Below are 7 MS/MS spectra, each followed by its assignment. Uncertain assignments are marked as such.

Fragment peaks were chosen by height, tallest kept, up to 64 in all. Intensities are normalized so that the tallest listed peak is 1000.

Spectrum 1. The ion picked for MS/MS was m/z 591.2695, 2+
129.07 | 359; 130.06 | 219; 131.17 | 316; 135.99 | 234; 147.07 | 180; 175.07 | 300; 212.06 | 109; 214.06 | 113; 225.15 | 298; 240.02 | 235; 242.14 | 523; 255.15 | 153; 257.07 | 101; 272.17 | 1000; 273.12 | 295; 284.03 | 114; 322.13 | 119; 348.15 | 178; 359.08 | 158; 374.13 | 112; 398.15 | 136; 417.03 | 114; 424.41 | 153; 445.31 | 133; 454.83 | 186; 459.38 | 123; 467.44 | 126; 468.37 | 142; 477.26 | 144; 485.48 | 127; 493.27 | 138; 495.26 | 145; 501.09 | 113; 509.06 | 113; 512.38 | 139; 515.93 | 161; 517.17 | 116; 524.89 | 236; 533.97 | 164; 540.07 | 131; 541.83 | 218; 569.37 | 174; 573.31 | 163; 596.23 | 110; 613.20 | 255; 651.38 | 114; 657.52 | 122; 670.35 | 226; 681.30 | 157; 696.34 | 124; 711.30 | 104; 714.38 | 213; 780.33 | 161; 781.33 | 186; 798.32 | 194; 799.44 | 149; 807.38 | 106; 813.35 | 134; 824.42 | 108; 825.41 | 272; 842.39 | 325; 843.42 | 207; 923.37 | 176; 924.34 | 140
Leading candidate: IQQTGNTS(ph)PR, favoured, 70%; or IQQTGNT(ph)SPR, outside chance, 30%
Ion assignments, taking the likeliest candidate:
129.07 | 359 unassigned; 130.06 | 219 unassigned; 131.17 | 316 unassigned; 135.99 | 234 unassigned; 147.07 | 180 unassigned; 175.07 | 300 y_1; 212.06 | 109 unassigned; 214.06 | 113 a_2; 225.15 | 298 b_2-NH3; 240.02 | 235 unassigned; 242.14 | 523 b_2; 255.15 | 153 y_2-NH3; 257.07 | 101 unassigned; 272.17 | 1000 y_2; 273.12 | 295 unassigned; 284.03 | 114 unassigned; 322.13 | 119 unassigned; 348.15 | 178 unassigned; 359.08 | 158 unassigned; 374.13 | 112 unassigned; 398.15 | 136 unassigned; 417.03 | 114 unassigned; 424.41 | 153 unassigned; 445.31 | 133 unassigned; 454.83 | 186 unassigned; 459.38 | 123 unassigned; 467.44 | 126 unassigned; 468.37 | 142 unassigned; 477.26 | 144 unassigned; 485.48 | 127 unassigned; 493.27 | 138 unassigned; 495.26 | 145 unassigned; 501.09 | 113 unassigned; 509.06 | 113 unassigned; 512.38 | 139 unassigned; 515.93 | 161 unassigned; 517.17 | 116 unassigned; 524.89 | 236 unassigned; 533.97 | 164 unassigned; 540.07 | 131 y_4; 541.83 | 218 unassigned; 569.37 | 174 unassigned; 573.31 | 163 unassigned; 596.23 | 110 unassigned; 613.20 | 255 y_6-H3PO4; 651.38 | 114 unassigned; 657.52 | 122 unassigned; 670.35 | 226 unassigned; 681.30 | 157 unassigned; 696.34 | 124 unassigned; 711.30 | 104 y_6; 714.38 | 213 y_7-H3PO4; 780.33 | 161 unassigned; 781.33 | 186 unassigned; 798.32 | 194 unassigned; 799.44 | 149 unassigned; 807.38 | 106 unassigned; 813.35 | 134 unassigned; 824.42 | 108 unassigned; 825.41 | 272 unassigned; 842.39 | 325 y_8-H3PO4; 843.42 | 207 y_8-H3PO4 iso1; 923.37 | 176 unassigned; 924.34 | 140 unassigned

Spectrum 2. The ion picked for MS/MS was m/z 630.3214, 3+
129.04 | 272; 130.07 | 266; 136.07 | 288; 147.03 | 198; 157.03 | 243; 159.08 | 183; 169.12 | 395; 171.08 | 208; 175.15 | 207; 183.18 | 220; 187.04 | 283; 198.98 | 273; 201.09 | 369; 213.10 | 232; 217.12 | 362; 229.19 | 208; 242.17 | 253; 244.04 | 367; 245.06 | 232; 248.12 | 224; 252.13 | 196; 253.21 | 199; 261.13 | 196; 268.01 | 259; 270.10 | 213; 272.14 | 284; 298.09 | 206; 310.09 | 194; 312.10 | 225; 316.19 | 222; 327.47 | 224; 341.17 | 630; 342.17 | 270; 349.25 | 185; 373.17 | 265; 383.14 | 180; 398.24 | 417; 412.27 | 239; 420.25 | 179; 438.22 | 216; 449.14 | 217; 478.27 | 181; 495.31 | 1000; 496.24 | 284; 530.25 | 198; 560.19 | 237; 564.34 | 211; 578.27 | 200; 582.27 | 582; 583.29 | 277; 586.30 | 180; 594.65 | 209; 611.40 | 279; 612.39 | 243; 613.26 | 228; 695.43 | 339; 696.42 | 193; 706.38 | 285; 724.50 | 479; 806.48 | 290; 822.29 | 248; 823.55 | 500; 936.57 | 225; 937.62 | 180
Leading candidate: IMETS(ph)PTLLQISPGPPK, favoured, 70%; or IMET(ph)SPTLLQISPGPPK, outside chance, 20%; or IMETSPT(ph)LLQISPGPPK, outside chance, 10%
Ion assignments, taking the likeliest candidate:
129.04 | 272 unassigned; 130.07 | 266 unassigned; 136.07 | 288 unassigned; 147.03 | 198 y_1; 157.03 | 243 unassigned; 159.08 | 183 unassigned; 169.12 | 395 unassigned; 171.08 | 208 y_3++; 175.15 | 207 unassigned; 183.18 | 220 unassigned; 187.04 | 283 unassigned; 198.98 | 273 unassigned; 201.09 | 369 unassigned; 213.10 | 232 unassigned; 217.12 | 362 a_2; 229.19 | 208 unassigned; 242.17 | 253 unassigned; 244.04 | 367 y_2; 245.06 | 232 unassigned; 248.12 | 224 y_5++; 252.13 | 196 unassigned; 253.21 | 199 unassigned; 261.13 | 196 unassigned; 268.01 | 259 unassigned; 270.10 | 213 unassigned; 272.14 | 284 unassigned; 298.09 | 206 unassigned; 310.09 | 194 unassigned; 312.10 | 225 unassigned; 316.19 | 222 unassigned; 327.47 | 224 unassigned; 341.17 | 630 y_3; 342.17 | 270 unassigned; 349.25 | 185 unassigned; 373.17 | 265 unassigned; 383.14 | 180 unassigned; 398.24 | 417 y_4; 412.27 | 239 y_8++; 420.25 | 179 unassigned; 438.22 | 216 unassigned; 449.14 | 217 unassigned; 478.27 | 181 y_5-NH3; 495.31 | 1000 y_5; 496.24 | 284 y_5 iso1; 530.25 | 198 unassigned; 560.19 | 237 unassigned; 564.34 | 211 y_6-H2O; 578.27 | 200 unassigned; 582.27 | 582 y_6; 583.29 | 277 y_6 iso1; 586.30 | 180 unassigned; 594.65 | 209 unassigned; 611.40 | 279 unassigned; 612.39 | 243 unassigned; 613.26 | 228 unassigned; 695.43 | 339 y_7; 696.42 | 193 y_7 iso1; 706.38 | 285 unassigned; 724.50 | 479 unassigned; 806.48 | 290 y_8-NH3; 822.29 | 248 b_7-H2O; 823.55 | 500 b_15++ or y_8; 936.57 | 225 y_9; 937.62 | 180 unassigned

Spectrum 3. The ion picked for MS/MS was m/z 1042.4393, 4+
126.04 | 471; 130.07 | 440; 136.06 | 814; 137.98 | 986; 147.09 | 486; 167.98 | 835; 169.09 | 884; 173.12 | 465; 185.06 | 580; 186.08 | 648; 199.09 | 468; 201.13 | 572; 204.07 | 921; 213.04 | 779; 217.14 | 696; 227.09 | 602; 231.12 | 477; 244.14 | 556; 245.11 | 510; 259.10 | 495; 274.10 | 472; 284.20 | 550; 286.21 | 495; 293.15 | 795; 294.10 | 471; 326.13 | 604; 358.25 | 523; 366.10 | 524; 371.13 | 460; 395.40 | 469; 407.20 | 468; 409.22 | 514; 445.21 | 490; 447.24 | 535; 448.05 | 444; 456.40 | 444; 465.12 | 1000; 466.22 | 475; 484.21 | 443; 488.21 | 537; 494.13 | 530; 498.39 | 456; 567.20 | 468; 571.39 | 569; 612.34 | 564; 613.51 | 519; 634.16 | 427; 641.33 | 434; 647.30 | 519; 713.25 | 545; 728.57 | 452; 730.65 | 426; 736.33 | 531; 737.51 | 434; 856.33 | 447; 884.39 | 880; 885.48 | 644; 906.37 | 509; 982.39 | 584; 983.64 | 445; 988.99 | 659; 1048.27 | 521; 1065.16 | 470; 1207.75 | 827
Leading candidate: no confident match

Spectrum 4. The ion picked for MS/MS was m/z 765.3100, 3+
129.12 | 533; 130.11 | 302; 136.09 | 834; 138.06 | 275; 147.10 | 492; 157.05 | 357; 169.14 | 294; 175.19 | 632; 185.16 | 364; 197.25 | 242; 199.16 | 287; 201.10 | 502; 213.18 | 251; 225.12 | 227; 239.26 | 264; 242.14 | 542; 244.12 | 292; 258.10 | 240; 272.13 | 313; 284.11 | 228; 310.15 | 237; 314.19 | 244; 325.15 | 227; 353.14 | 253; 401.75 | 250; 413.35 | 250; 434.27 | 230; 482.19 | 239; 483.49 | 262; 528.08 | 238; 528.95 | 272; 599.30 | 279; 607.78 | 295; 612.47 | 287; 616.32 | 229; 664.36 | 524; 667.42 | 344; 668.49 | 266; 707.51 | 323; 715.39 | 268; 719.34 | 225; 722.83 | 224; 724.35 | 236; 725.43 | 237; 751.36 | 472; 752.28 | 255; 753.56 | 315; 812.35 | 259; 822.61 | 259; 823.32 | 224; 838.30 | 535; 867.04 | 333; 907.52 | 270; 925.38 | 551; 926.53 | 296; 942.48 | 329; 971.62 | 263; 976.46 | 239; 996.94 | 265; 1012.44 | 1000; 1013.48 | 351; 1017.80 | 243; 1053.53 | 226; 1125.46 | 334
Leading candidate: IQQDS(ph)ESGDELSSSSTEQMR, uncertain, 50%; or IQQDSES(ph)GDELSSSSTEQMR, uncertain, 45%
Ion assignments, taking the likeliest candidate:
129.12 | 533 unassigned; 130.11 | 302 unassigned; 136.09 | 834 unassigned; 138.06 | 275 unassigned; 147.10 | 492 unassigned; 157.05 | 357 y_1-H2O; 169.14 | 294 unassigned; 175.19 | 632 y_1; 185.16 | 364 unassigned; 197.25 | 242 unassigned; 199.16 | 287 unassigned; 201.10 | 502 unassigned; 213.18 | 251 unassigned; 225.12 | 227 b_2-NH3; 239.26 | 264 unassigned; 242.14 | 542 b_2; 244.12 | 292 unassigned; 258.10 | 240 unassigned; 272.13 | 313 unassigned; 284.11 | 228 unassigned; 310.15 | 237 unassigned; 314.19 | 244 unassigned; 325.15 | 227 unassigned; 353.14 | 253 unassigned; 401.75 | 250 unassigned; 413.35 | 250 unassigned; 434.27 | 230 y_3; 482.19 | 239 unassigned; 483.49 | 262 unassigned; 528.08 | 238 unassigned; 528.95 | 272 unassigned; 599.30 | 279 unassigned; 607.78 | 295 unassigned; 612.47 | 287 unassigned; 616.32 | 229 unassigned; 664.36 | 524 y_5; 667.42 | 344 unassigned; 668.49 | 266 unassigned; 707.51 | 323 unassigned; 715.39 | 268 unassigned; 719.34 | 225 unassigned; 722.83 | 224 unassigned; 724.35 | 236 unassigned; 725.43 | 237 unassigned; 751.36 | 472 y_6; 752.28 | 255 y_6 iso1; 753.56 | 315 unassigned; 812.35 | 259 unassigned; 822.61 | 259 unassigned; 823.32 | 224 unassigned; 838.30 | 535 y_7; 867.04 | 333 unassigned; 907.52 | 270 unassigned; 925.38 | 551 y_8 or b_8; 926.53 | 296 unassigned; 942.48 | 329 b_9-H3PO4; 971.62 | 263 unassigned; 976.46 | 239 unassigned; 996.94 | 265 unassigned; 1012.44 | 1000 y_9; 1013.48 | 351 y_9 iso1; 1017.80 | 243 unassigned; 1053.53 | 226 unassigned; 1125.46 | 334 y_10

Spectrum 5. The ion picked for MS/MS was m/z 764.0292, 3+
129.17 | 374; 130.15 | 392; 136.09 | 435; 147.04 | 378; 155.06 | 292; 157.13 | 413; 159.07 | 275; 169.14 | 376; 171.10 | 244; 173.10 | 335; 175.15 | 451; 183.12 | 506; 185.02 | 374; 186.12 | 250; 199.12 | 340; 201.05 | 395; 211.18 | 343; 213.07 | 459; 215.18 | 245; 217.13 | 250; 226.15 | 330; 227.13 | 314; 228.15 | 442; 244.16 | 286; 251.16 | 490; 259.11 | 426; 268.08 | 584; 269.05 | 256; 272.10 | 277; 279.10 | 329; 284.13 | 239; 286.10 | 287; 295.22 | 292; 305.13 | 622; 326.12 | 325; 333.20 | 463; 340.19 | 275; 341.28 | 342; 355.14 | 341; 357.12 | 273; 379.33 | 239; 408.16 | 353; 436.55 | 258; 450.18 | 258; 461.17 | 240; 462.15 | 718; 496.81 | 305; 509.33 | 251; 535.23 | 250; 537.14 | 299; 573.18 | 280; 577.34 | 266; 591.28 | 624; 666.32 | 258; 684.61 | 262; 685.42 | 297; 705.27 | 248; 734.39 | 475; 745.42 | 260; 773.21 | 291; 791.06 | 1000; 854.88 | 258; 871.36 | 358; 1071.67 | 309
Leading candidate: no reliable match

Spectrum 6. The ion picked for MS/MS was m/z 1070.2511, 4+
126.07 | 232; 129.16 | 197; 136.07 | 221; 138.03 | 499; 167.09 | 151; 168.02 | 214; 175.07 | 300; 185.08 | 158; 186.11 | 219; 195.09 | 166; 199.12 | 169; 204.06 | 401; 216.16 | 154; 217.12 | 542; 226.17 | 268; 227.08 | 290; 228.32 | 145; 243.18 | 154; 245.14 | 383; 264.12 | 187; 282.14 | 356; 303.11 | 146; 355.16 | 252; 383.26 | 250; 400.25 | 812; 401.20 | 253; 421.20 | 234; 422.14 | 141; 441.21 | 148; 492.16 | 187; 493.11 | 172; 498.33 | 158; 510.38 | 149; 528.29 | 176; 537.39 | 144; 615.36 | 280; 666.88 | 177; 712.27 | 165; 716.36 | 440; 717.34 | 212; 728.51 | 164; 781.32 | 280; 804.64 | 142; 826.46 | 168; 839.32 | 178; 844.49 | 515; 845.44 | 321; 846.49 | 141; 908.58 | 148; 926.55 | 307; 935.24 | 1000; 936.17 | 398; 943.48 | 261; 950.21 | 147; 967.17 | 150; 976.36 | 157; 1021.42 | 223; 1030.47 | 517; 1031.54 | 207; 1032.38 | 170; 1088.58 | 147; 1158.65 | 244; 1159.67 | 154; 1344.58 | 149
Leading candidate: not identified

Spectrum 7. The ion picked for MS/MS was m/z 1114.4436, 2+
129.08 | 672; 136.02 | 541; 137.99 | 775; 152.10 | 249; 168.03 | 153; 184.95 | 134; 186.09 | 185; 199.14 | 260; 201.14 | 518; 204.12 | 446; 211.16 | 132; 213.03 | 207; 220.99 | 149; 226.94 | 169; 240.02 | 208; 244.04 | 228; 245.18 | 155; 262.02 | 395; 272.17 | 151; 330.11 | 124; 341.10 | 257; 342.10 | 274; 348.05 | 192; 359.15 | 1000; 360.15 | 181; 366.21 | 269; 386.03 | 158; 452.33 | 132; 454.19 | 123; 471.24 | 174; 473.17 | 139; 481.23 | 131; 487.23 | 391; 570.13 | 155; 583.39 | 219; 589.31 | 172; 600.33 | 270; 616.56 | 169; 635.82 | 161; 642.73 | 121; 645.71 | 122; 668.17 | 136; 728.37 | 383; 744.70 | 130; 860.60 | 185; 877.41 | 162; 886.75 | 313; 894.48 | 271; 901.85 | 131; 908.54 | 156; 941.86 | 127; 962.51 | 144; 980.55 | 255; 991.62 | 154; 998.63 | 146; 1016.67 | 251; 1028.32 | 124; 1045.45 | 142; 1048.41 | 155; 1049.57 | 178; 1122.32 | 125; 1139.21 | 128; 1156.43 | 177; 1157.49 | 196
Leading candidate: no peptide assigned

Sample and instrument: The sample analysed here came from Mus musculus. Data were collected on Orbitrap Fusion Lumos. Fragments were measured at unit resolution, so match them within 0.5 m/z.